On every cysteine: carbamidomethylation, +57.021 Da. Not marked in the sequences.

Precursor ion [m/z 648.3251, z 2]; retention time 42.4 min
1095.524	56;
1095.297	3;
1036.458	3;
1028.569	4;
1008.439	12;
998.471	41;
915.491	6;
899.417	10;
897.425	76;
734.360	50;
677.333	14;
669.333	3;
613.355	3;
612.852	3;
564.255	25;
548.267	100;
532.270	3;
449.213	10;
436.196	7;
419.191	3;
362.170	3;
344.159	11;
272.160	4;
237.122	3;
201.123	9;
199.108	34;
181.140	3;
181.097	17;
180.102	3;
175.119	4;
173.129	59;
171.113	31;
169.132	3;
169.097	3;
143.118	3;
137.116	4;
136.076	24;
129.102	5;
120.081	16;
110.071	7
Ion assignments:
* 136.076 = immonium Y
* 143.118 = int GL-CO
* 171.113 = int GL
* 173.129 = a2
* 175.119 = y1
* 181.097 = int PT-H2O
* 199.108 = int PT
* 201.123 = b2
* 344.159 = int PTY-H2O
* 362.170 = int PTY
* 419.191 = int PTYG
* 436.196 = y3
* 449.213 = y7++
* 548.267 = y9++
* 564.255 = y4
* 677.333 = y5
* 734.360 = y6
* 897.425 = y7
* 998.471 = y8
* 1095.524 = y9
Likeliest peptide: SIPTYGLQCTR
Confidence in the match: 0.99
Precursor error: +1.3 ppm; Bonds covered: 8 of 10; Protein match: Fatty acid synthase (FASN, P49327); Location: 2265-2275; Protein's organism: Homo sapiens; Precursor neutral mass: 1294.636 Da; Order taken from the database: S1-I2, C9-T10

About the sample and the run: The sample was sourced from Homo sapiens. Note that fragmentation was by HCD.